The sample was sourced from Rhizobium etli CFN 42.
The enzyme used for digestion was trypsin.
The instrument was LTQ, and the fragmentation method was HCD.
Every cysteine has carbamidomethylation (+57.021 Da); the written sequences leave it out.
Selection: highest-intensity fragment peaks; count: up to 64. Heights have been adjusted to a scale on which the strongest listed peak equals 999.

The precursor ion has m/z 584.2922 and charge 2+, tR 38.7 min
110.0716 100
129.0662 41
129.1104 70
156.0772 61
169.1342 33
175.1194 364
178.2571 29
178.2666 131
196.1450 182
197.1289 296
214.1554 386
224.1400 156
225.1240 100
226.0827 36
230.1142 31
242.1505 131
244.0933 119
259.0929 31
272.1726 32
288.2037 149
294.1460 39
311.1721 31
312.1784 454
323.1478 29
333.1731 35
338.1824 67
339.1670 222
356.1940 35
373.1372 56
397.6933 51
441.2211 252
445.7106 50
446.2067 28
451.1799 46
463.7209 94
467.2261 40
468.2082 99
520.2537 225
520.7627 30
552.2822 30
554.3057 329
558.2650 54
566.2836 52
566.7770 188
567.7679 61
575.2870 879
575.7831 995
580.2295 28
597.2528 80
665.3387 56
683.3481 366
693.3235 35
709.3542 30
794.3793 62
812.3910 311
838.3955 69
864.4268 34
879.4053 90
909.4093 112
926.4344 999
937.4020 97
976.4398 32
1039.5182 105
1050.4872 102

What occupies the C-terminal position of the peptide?
That is arginine (R).

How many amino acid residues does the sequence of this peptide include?
Number of residues: 9.

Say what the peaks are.
- y_1 +R, 175.1194
- y_2 +H, 312.1784
- y_3 +E, 441.2211
- y_4 +L, 554.3057
- y_5 +E, 683.3481
- y_6 +E, 812.3910
- y_7 +N, 926.4344
- y_7 2+, 463.7209
- y_8 +L, 1039.5182
- b_2 +QL, 242.1505
- b_3 +N, 356.1940
- y_5-H2O, 665.3387
- y_5-H2O 2+, 333.1731
- y_6-H2O, 794.3793
- y_6-H2O 2+, 397.6933
- y_7-NH3, 909.4093
- b_2-H2O, 224.1400
- b_2-NH3, 225.1240
- b_3-H2O, 338.1824
- b_3-NH3, 339.1670
- b_4-H2O, 467.2261
- b_4-NH3, 468.2082
- b_5-NH3, 597.2528
- b_6-H2O, 709.3542
- b_7-H2O, 838.3955
- b_8-NH3, 976.4398
- a_2, 214.1554
- prec-H2O 2+, 575.2870
- prec-NH3 2+, 575.7831
- internal NE-H2O, 226.0827
- internal NE, 244.0933
- internal EE, 259.0929
- internal NEE, 373.1372
- immonium H, 110.0716

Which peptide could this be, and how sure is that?
QLNEELEHR (0.99)

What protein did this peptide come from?
histidine kinase (RHE_PF00264, Q2JZ32), residues 158 to 166.